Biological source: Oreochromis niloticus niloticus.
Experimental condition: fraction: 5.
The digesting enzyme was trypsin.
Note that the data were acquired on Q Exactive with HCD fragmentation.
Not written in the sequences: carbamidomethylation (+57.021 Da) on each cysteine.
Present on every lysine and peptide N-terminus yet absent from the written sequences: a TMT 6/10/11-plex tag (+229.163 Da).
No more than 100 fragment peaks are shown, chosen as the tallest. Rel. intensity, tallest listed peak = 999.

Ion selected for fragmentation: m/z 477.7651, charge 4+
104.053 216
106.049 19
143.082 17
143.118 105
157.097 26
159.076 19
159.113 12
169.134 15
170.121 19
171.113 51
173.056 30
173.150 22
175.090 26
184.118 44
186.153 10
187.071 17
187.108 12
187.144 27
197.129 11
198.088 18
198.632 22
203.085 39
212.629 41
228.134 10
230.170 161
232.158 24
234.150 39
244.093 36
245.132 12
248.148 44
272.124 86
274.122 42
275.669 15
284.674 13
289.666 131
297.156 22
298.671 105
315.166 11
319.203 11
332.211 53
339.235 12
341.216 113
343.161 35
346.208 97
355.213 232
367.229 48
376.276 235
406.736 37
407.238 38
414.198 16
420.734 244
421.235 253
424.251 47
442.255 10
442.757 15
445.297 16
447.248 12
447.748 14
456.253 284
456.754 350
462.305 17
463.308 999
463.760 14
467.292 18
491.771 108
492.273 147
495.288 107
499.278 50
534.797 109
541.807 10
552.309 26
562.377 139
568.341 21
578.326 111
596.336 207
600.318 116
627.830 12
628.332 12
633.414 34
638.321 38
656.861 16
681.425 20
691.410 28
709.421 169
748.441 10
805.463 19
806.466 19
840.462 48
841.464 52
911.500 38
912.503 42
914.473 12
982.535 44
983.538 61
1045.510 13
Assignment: no reliable match